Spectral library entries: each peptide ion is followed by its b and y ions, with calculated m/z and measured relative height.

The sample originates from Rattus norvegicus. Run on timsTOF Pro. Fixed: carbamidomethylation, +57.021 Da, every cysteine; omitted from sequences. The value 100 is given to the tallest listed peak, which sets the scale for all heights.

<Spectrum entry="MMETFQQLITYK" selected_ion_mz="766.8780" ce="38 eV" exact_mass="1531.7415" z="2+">
<mz_values>263.09 310.18 392.13 411.22 493.18 524.31 637.39 640.25 765.45 768.31 893.51 1009.45 1040.58 1122.53 1141.63 1270.67 1401.71</mz_values>
<intensity_values>63 52 35 78 43 59 100 37 24 23 41 30 38 41 35 31 24</intensity_values>
<label>"b2" "y2" "b3" "y3" "b4" "y4" "y5" "b5" "y6" "b6" "y7" "b8" "y8" "b9" "y9" "y10" "y11"</label>
</Spectrum>

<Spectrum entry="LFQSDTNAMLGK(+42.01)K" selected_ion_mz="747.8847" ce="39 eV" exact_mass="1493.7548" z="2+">
<mz_values>261.16 317.22 374.24 389.22 476.25 487.32 591.28 618.36 689.40 692.33 803.44 806.37 877.41 904.49 1008.45 1019.52 1106.55 1121.53 1234.61 1381.68</mz_values>
<intensity_values>35 41 77 31 54 100 37 63 61 56 48 16 28 42 38 53 68 47 32 26</intensity_values>
<label>"b2" "y2" "y3" "b3" "b4" "y4" "b5" "y5" "y6" "b6" "y7" "b7" "b8" "y8" "b9" "y9" "y10" "b10" "y11" "y12"</label>
</Spectrum>

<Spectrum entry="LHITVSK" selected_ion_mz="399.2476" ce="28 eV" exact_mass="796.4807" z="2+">
<mz_values>234.14 251.15 333.21 364.23 434.26 465.28 547.34 564.35 651.38 684.40</mz_values>
<intensity_values>61 53 46 53 60 30 64 61 61 100</intensity_values>
<label>"y2" "b2" "y3" "b3" "y4" "b4" "y5" "b5" "b6" "y6"</label>
</Spectrum>

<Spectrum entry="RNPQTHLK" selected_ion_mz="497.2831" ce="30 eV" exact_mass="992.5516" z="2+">
<mz_values>260.20 496.26 498.30 597.31 626.36 723.41 734.37 837.46 847.45</mz_values>
<intensity_values>53 83 33 97 48 39 100 50 49</intensity_values>
<label>"y2" "b4" "y4" "b5" "y5" "y6" "b6" "y7" "b7"</label>
</Spectrum>

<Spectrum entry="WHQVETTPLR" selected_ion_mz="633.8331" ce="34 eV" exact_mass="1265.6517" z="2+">
<mz_values>324.15 452.20 486.30 587.35 680.32 716.39 815.46 882.41 943.52 1092.55</mz_values>
<intensity_values>94 100 7 26 46 66 42 31 32 31</intensity_values>
<label>"b2" "b3" "y4" "y5" "b5" "y6" "y7" "b7" "y8" "b9"</label>
</Spectrum>

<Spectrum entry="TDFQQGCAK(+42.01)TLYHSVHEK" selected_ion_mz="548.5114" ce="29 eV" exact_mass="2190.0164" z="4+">
<mz_values>217.08 276.16 364.15 413.21 450.22 492.21 506.76 512.28 557.29 590.26 599.31 620.27 642.34 677.29 677.86 736.37 757.87 786.39 850.41 899.44 908.36 1012.52 1113.57 1354.71</mz_values>
<intensity_values>29 20 59 31 58 53 50 19 43 20 47 57 59 29 100 48 21 68 40 26 56 54 62 20</intensity_values>
<label>"b2" "y2" "b3" "y3" "y7 2+" "b4" "y8 2+" "y4" "y9 2+" "b10 2+" "y5" "b5" "y10 2+" "b6" "y11 2+" "y6" "y12 2+" "y13 2+" "y14 2+" "y7" "b8" "y8" "y9" "y11"</label>
</Spectrum>

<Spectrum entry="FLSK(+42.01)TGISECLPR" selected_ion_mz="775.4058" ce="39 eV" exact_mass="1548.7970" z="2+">
<mz_values>261.16 272.17 348.19 385.26 518.30 545.29 619.34 674.33 676.37 761.36 789.45 874.45 876.48 931.47 1005.53 1032.51 1165.56 1202.62 1289.65</mz_values>
<intensity_values>32 33 13 36 18 17 41 28 25 100 19 22 18 60 19 46 23 23 14</intensity_values>
<label>"b2" "y2" "b3" "y3" "b4" "y4" "b5" "y5" "b6" "y6" "b7" "y7" "b8" "y8" "b9" "y9" "b10" "y10" "y11"</label>
</Spectrum>

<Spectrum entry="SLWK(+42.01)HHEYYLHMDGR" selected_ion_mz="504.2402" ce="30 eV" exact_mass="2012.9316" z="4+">
<mz_values>232.14 308.14 347.17 364.68 446.21 478.21 527.74 562.27 592.26 615.27 643.80 660.79 728.35 729.32 814.38 891.41 907.41 1054.48 1183.52</mz_values>
<intensity_values>58 78 32 32 59 54 46 71 49 100 20 53 25 33 46 11 25 13 5</intensity_values>
<label>"y2" "y5 2+" "y3" "y6 2+" "y7 2+" "y4" "y8 2+" "b8 2+" "y9 2+" "y5" "b9 2+" "y10 2+" "y6" "y11 2+" "y12 2+" "y7" "y13 2+" "y8" "y9"</label>
</Spectrum>

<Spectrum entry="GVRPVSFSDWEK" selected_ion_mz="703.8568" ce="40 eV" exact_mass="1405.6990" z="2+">
<mz_values>410.25 462.23 664.29 743.42 898.39 945.48 1094.52 1131.56 1260.60</mz_values>
<intensity_values>100 53 64 78 91 97 49 65 53</intensity_values>
<label>"b4" "y3" "y5" "b7" "y7" "b9" "y9" "b10" "b11"</label>
</Spectrum>

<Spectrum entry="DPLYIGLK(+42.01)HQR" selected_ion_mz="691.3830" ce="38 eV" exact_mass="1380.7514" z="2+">
<mz_values>213.09 326.17 440.24 489.23 602.32 610.34 659.34 723.43 772.42 780.45 893.53 1056.59 1079.59 1169.68 1207.65</mz_values>
<intensity_values>20 100 53 34 44 22 21 31 40 90 53 38 14 36 41</intensity_values>
<label>"b2" "b3" "y3" "b4" "b5" "y4" "b6" "y5" "b7" "y6" "y7" "y8" "b9" "y9" "b10"</label>
</Spectrum>

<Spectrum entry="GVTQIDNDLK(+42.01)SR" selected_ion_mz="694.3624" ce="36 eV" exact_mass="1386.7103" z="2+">
<mz_values>386.20 432.26 499.29 545.34 660.37 728.36 774.41 843.38 889.44 956.47 1002.52 1130.58 1231.63</mz_values>
<intensity_values>38 46 27 32 33 39 58 35 100 31 36 32 11</intensity_values>
<label>"b4" "y3" "b5" "y4" "y5" "b7" "y6" "b8" "y7" "b9" "y8" "y9" "y10"</label>
</Spectrum>

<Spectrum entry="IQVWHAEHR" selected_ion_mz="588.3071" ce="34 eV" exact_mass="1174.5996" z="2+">
<mz_values>242.15 312.18 512.26 527.30 649.32 735.39 835.40 934.46 1062.52</mz_values>
<intensity_values>100 47 59 63 45 79 35 53 10</intensity_values>
<label>"b2" "y2" "y4" "b4" "y5" "b6" "y6" "y7" "y8"</label>
</Spectrum>

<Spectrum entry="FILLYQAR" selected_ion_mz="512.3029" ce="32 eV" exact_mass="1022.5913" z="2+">
<mz_values>261.16 374.21 374.24 537.28 650.36 763.45 876.53</mz_values>
<intensity_values>41 57 6 59 80 100 31</intensity_values>
<label>"b2" "y3" "b3" "y4" "y5" "y6" "y7"</label>
</Spectrum>